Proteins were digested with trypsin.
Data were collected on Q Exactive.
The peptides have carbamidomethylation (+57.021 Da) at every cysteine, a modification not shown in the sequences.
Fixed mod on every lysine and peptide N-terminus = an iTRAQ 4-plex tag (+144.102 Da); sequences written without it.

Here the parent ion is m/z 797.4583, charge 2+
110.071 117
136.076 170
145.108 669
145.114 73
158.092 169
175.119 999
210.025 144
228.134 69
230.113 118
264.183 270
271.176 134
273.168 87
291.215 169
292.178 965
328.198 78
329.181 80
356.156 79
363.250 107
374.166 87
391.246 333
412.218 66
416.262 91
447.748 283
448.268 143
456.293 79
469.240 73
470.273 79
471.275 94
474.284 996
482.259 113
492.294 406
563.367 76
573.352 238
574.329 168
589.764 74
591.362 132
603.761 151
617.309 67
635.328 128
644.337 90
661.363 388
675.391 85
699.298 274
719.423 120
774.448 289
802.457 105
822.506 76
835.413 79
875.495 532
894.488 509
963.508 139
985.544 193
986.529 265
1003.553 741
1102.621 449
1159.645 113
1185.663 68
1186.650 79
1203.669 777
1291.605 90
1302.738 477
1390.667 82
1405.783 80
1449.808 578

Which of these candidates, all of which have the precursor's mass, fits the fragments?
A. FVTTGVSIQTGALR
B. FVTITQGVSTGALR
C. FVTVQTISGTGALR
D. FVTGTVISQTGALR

(C)
b and y ion matches: 8 for A, 8 for B, 15 for C and 8 for D.

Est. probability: 99%
Interpreted peaks: [(145.108, "cleaved tag"), (158.092, "y1-NH3"), (175.119, "y1"), (228.134, "int(VQ)"), (230.113, "int(QT)"), (264.183, "a1"), (271.176, "y2-NH3"), (292.178, "b1"), (329.181, "int(TVQ)"), (363.250, "a2"), (391.246, "b2"), (416.262, "y4"), (474.284, "b3-H2O"), (492.294, "b3"), (563.367, "a4"), (573.352, "b4-H2O"), (574.329, "y6"), (591.362, "b4"), (644.337, "y7-NH3"), (661.363, "y7"), (719.423, "b5"), (774.448, "y8"), (802.457, "b6-H2O"), (875.495, "y9"), (985.544, "y10-H2O"), (986.529, "y10-NH3"), (1003.553, "y10"), (1102.621, "y11"), (1185.663, "y12-H2O"), (1186.650, "y12-NH3"), (1203.669, "y12"), (1302.738, "y13")]